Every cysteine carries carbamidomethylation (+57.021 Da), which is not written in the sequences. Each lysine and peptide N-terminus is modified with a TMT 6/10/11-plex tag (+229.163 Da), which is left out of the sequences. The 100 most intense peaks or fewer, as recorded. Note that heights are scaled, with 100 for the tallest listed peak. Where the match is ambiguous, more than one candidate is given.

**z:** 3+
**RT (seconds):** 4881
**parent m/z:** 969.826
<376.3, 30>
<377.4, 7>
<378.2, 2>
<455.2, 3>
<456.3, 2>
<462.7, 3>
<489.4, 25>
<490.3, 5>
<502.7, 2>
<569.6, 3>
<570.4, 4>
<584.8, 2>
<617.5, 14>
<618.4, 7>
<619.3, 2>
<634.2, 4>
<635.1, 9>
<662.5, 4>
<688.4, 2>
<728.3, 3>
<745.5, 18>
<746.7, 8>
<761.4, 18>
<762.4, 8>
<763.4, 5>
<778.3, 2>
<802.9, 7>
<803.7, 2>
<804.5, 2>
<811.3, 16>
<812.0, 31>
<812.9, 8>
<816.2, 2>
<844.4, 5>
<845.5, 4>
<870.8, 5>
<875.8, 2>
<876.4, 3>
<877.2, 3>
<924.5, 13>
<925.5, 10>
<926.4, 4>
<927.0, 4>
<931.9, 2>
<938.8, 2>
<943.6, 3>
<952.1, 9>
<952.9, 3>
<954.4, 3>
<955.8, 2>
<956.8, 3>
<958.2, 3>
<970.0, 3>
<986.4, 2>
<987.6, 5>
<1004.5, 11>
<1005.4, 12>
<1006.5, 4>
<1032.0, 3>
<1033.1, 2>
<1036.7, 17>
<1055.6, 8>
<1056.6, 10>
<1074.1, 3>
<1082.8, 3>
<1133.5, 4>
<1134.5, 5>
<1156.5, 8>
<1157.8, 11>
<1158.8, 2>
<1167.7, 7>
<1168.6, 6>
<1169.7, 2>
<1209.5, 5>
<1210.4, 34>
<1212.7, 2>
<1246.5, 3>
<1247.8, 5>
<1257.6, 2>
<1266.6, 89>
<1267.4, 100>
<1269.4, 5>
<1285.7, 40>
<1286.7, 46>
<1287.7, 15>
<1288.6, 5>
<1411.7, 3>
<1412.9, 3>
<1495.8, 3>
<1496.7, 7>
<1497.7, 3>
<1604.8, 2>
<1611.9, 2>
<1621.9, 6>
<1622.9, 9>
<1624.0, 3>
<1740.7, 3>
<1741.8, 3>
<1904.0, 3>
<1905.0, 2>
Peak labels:
m/z 376.3: y1 +K
m/z 489.4: y2 +L
m/z 617.5: y3 +Q
m/z 745.5: y4 +Q
m/z 1004.5: y6 +CV
m/z 1167.7: y7 +Y
m/z 1411.7: y9 +DE
m/z 1621.9: y11 +PI
m/z 811.3: y11++
m/z 662.5: b4
m/z 761.4: b5 +V
m/z 924.5: b6 +Y
m/z 1055.6: b7 +M
m/z 1156.5: b8 +T
m/z 1285.7: b9 +E
m/z 1495.8: b11 +PI
m/z 952.1: b14++ +DEY
m/z 1032.0: b15++ +C
m/z 1209.5: b18++ +VQQ
m/z 1266.6: b19++ +L
m/z 987.6: y6-NH3
m/z 377.4: y1 isotope
m/z 490.3: y2 isotope
m/z 618.4: y3 isotope
m/z 746.7: y4 isotope
m/z 762.4: b5 isotope
m/z 925.5: b6 isotope
m/z 1168.6: y7 isotope
Best hit: GFEVVYMTEPIDEYCVQQLK with an M+1 precursor (favoured, 70%)
Precursor neutral mass: 2906.456 Da (M+1 peak)

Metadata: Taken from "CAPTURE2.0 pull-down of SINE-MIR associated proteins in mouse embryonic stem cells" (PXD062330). The sample was obtained from Mus musculus. The study asks which proteins associate with MIR (a SINE transposable element family) in mouse embryonic stem cells. Cell lines expressing biotinylated dCas9 with MIR-targeting sgRNAs were used for CAPTURE2.0 biotin pull-down, and the captured proteins were quantified by TMT-labelled mass spectrometry, with the conditions multiplexed in one run. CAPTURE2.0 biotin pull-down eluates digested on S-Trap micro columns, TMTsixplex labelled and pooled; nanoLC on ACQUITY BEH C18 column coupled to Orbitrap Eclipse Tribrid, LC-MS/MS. The sample: strain: embryonic stem cells; material: cells; extract: CAPTURE2.0 biotin pull-down (biotinylated dCas9 with MIR-targeting sgRNAs). Digestion was done with trypsin. Measured on Orbitrap Eclipse (CID). Low-resolution MS/MS; allow 0.5 m/z on fragment masses.